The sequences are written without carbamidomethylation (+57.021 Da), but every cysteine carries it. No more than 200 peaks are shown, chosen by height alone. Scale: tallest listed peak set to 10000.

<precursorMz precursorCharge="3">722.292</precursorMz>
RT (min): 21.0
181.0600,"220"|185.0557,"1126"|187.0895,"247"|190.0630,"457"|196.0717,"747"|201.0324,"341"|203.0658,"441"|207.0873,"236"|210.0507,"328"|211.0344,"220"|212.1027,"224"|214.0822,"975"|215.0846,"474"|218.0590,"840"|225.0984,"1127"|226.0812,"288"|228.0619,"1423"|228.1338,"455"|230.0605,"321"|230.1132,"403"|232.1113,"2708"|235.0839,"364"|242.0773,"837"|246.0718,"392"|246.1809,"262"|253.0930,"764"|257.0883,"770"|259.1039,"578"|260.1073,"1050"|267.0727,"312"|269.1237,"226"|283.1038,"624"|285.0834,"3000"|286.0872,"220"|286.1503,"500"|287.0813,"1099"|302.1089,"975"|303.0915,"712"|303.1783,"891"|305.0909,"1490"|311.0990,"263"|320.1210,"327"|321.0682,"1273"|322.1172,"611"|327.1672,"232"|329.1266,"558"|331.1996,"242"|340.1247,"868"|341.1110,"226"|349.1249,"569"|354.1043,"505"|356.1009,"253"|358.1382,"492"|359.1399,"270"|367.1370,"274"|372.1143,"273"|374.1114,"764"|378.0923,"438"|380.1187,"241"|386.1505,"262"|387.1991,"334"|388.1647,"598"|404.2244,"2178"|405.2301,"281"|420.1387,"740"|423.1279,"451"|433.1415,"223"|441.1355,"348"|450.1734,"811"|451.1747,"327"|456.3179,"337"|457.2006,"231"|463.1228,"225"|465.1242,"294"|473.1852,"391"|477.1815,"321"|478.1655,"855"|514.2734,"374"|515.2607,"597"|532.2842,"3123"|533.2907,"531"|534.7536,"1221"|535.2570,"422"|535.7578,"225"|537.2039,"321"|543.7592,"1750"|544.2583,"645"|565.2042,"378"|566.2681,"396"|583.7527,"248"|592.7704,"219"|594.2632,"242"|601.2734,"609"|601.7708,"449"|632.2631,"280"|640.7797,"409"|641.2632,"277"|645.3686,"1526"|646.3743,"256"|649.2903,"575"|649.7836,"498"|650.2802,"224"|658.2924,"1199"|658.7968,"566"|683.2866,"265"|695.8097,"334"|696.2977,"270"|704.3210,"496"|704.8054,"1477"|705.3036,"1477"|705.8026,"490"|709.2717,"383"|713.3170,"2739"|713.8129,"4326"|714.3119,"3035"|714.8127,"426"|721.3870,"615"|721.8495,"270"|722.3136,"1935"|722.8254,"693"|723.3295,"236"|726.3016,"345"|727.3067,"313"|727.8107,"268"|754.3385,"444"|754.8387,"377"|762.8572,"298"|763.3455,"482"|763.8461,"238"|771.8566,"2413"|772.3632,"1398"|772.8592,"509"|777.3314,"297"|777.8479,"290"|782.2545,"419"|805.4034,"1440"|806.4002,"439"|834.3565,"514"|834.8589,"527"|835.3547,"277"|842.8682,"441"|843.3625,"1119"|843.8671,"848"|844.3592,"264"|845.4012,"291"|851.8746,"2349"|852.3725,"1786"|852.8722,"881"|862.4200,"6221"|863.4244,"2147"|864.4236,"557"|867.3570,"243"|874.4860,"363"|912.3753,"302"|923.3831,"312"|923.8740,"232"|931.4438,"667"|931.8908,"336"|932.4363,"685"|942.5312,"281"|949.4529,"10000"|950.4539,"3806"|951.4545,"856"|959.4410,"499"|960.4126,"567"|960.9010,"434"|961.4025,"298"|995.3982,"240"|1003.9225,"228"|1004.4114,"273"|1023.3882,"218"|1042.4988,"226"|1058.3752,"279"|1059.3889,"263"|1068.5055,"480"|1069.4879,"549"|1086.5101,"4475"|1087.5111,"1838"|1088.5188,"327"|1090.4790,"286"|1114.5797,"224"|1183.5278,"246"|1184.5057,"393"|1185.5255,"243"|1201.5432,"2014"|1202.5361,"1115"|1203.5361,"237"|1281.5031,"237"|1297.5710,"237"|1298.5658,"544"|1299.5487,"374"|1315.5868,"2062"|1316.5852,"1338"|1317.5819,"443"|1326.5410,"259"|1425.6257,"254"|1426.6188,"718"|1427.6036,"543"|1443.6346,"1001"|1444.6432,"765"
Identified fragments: 190.0630 internal GC-CO, 207.0873 internal HS-H2O, 212.1027 internal QT-H2O, 218.0590 internal GC, 225.0984 internal HS, 228.0619 b(2)-H2O, 228.1338 internal VQ, 230.1132 internal QT, 232.1113 internal CV-CO, 246.0718 b(2), 253.0930 internal DH, 260.1073 internal CV, 285.0834 b(3)-H2O, 286.0872 b(3)-H2O isotope, 286.1503 y(2)-NH3, 287.0813 internal SGC-H2O, 303.0915 b(3), 303.1783 y(2), 305.0909 internal SGC, 321.0682 internal CC, 322.1172 internal DHS-H2O, 340.1247 internal DHS, 358.1382 internal QND, 367.1370 internal NDH, 378.0923 internal GCC, 387.1991 y(3)-NH3, 388.1647 internal CVQ, 404.2244 y(3), 405.2301 y(3) isotope, 420.1387 internal CCV, 463.1228 b(4), 465.1242 internal SGCC, 514.2734 y(4)-H2O, 515.2607 y(4)-NH3, 532.2842 y(4), 533.2907 y(4) isotope, 534.7536 y(9)-H2O(2+), 535.2570 y(9)-H2O(2+) isotope, 535.7578 y(9)-H2O(2+) 2nd isotope, 543.7592 y(9)(2+), 544.2583 y(9)(2+) isotope, 601.2734 y(10)(2+), 601.7708 y(10)(2+) isotope, 645.3686 y(5), 646.3743 y(5) isotope, 649.2903 y(11)-H2O(2+), 649.7836 y(11)-NH3(2+), 650.2802 y(11)-NH3(2+) isotope, 658.2924 y(11)(2+), 658.7968 y(11)(2+) isotope, 713.3170 y(12)-H2O(2+), 713.8129 y(12)-NH3(2+), 714.3119 y(12)-NH3(2+) isotope, 714.8127 y(12)-NH3(2+) 2nd isotope, 762.8572 y(13)-H2O(2+), 763.3455 y(13)-NH3(2+), 763.8461 y(13)-NH3(2+) isotope, 771.8566 y(13)(2+), 772.3632 y(13)(2+) isotope, 772.8592 y(13)(2+) 2nd isotope, 805.4034 y(6), 806.4002 y(6) isotope, 842.8682 y(14)-H2O(2+), 843.3625 y(14)-NH3(2+), 843.8671 y(14)-NH3(2+) isotope, 845.4012 y(7)-NH3, 851.8746 y(14)(2+), 852.3725 y(14)(2+) isotope, 852.8722 y(14)(2+) 2nd isotope, 862.4200 y(7), 863.4244 y(7) isotope, 864.4236 y(7) 2nd isotope, 923.3831 y(15)-NH3(2+), 931.4438 y(8)-H2O, 931.8908 y(15)(2+), 932.4363 y(8)-NH3, 949.4529 y(8), 950.4539 y(8) isotope, 951.4545 y(8) 2nd isotope, 995.3982 y(17)-NH3(2+), 1003.9225 y(17)(2+), 1068.5055 y(9)-H2O, 1069.4879 y(9)-NH3, 1086.5101 y(9), 1087.5111 y(9) isotope, 1088.5188 y(9) 2nd isotope, 1183.5278 y(10)-H2O, 1184.5057 y(10)-NH3, 1201.5432 y(10), 1202.5361 y(10) isotope, 1203.5361 y(10) 2nd isotope, 1297.5710 y(11)-H2O, 1298.5658 y(11)-NH3, 1315.5868 y(11), 1316.5852 y(11) isotope, 1317.5819 y(11) 2nd isotope, 1425.6257 y(12)-H2O, 1426.6188 y(12)-NH3, 1443.6346 y(12), 1444.6432 y(12) isotope
Interpretation: [Carbamyl]-DSGCCVQNDHSGCIQTQR
Match confidence: probable
PTMs: carbamylation on the N-terminus; Calculated monoisotopic mass: 2163.8480 Da; Share of listed intensity explained: 72%; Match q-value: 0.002; Source protein: Inactive rhomboid protein 2 (RHBDF2, Q6PJF5); Location: 496-513; Order not fixed by the main ion series: Q17-R18

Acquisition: Taxonomy: Homo sapiens. The sample: material: cells (anti-HA immunoprecipitate); genotype: HA-iRhom2 wild type; treatment: GFP control; medium: DMEM high glucose with 10% FBS; extract: anti-HA pull-down, on-bead tryptic digest. Enzymatic digestion was performed using trypsin. MS/MS on Q Exactive, fragmentation by HCD.